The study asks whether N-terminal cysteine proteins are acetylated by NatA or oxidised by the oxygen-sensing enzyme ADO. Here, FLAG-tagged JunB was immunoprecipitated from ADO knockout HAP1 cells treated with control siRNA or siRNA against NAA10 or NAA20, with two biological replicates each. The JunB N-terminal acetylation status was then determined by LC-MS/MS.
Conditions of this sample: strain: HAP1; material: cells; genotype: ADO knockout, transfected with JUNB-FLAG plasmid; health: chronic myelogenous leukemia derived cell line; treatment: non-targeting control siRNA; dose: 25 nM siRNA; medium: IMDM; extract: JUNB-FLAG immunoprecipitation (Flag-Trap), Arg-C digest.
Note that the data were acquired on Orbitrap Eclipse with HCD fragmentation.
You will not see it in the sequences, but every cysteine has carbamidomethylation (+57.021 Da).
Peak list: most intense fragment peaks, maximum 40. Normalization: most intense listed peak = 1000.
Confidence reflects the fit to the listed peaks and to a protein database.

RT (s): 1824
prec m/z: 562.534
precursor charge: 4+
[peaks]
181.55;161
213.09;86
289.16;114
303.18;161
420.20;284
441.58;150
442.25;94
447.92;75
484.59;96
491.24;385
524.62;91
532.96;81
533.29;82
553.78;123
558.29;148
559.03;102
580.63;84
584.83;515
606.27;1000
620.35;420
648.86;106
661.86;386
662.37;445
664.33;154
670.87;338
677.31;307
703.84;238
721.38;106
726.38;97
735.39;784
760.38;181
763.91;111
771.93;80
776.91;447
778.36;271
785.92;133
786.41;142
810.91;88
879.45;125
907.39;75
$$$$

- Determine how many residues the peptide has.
  Number of residues: 19.

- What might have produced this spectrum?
  RKLQRELEDATETADAMNR, probability 99%

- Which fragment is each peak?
  606.27 (y5); 735.39 (b12^2); 584.83 (b9^2); 776.91 (b13-H2O^2); 662.37 (b11-H2O^2 13C); 620.35 (b10^2); 661.86 (b11-H2O^2); 491.24 (y4); 670.87 (b11^2); 677.31 (y6); 420.20 (y3); 778.36 (y7); 558.29 (precursor-NH3^4); 785.92 (b13^2); 289.16 (y2); 726.38 (b12-H2O^2); 907.39 (y8)

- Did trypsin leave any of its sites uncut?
  The number of missed sites is 3: after R1, K2 and R5.

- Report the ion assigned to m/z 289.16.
  m/z: 289.16 | Ion: y2 | Description: the last 2 residues (NR), charge 1+